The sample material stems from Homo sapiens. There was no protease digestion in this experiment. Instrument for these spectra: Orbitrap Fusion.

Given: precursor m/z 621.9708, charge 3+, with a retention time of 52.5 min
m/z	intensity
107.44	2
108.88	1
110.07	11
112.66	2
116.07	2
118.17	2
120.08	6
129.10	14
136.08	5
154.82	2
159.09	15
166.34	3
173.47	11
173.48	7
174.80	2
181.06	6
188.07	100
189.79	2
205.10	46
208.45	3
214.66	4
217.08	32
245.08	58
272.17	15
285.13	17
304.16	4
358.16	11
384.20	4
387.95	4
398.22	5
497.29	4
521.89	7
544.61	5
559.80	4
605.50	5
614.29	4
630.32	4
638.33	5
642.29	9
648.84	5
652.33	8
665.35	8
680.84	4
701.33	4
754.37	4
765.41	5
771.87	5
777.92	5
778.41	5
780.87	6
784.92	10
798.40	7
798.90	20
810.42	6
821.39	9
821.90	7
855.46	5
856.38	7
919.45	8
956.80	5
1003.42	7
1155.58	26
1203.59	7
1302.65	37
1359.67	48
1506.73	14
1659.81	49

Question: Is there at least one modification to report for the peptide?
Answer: Yes. To be listed: oxidation on M8.

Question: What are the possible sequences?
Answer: DEIFHVDM[+15.9949]AKKETVW, 0.99

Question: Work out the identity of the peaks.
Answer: 110.07 immonium H; 120.08 immonium F; 159.09 immonium W; 205.10 y1; 217.08 a2; 245.08 b2; 285.13 internal-FH; 304.16 y2; 358.16 b3; 384.20 internal-FHV; 398.22 internal-IFH; 497.29 internal-IFHV; 614.29 a5; 642.29 b5; 771.87 b13-H2O++; 778.41 y13-CH4SO++; 780.87 b13++; 810.42 y13++; 856.38 b7; 1003.42 b8; 1359.67 y11; 1506.73 y12; 1659.81 b14

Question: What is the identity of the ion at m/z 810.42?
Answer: For m/z 810.42, the assignment is y13++: the last 13 residues (IFHVDMAKKETVW), charge 2+.